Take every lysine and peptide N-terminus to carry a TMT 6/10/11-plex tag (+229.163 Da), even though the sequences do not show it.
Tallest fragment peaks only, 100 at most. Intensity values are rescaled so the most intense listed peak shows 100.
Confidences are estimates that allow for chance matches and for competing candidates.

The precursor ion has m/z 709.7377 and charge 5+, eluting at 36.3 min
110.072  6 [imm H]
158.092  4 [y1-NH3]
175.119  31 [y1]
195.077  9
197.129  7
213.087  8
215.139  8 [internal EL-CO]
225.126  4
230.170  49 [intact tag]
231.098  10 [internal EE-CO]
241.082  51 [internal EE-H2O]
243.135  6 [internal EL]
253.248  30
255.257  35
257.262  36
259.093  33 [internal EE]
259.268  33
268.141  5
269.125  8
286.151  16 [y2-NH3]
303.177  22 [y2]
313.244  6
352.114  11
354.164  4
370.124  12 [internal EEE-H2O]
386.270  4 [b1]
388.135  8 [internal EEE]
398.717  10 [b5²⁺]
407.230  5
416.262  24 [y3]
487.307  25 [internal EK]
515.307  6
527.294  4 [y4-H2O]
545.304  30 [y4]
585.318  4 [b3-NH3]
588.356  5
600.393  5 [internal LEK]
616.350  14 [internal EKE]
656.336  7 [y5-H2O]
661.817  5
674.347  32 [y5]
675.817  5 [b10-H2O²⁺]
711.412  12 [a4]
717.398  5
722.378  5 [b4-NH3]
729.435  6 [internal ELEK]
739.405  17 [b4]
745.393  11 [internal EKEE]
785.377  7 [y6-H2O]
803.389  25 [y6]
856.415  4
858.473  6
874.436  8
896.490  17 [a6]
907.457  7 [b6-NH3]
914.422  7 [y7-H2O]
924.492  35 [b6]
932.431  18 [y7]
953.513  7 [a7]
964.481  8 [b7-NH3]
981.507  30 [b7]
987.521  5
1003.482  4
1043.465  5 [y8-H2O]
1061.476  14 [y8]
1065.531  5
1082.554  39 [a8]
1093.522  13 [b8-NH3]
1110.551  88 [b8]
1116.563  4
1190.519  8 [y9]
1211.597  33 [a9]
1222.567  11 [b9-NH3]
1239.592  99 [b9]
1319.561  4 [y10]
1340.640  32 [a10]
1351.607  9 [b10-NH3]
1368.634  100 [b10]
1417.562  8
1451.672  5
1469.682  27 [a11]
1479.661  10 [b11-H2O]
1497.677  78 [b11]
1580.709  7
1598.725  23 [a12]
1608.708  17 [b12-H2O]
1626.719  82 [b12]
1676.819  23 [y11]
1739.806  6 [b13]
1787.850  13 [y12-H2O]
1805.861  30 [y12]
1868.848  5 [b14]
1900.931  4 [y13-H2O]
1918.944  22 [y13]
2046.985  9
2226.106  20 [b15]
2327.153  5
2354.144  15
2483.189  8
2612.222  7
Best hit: RESHGQGEEEEELEKEEEEEEEIQR (99%)
Mods: only the fixed ones; Chemical formula: C139[13C]8H232N38[15N]2O61; Explained intensity: 82%; Bond coverage: 22 of 24; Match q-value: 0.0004; Neutral mass: 3543.652 Da

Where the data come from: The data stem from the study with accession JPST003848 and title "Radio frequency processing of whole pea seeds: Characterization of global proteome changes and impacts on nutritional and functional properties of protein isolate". The sample under study is from Lathyrus oleraceus subsp. oleraceus. Sample conditions: material: seed protein isolate. enzyme=trypsin. Instrument used: Q Exactive.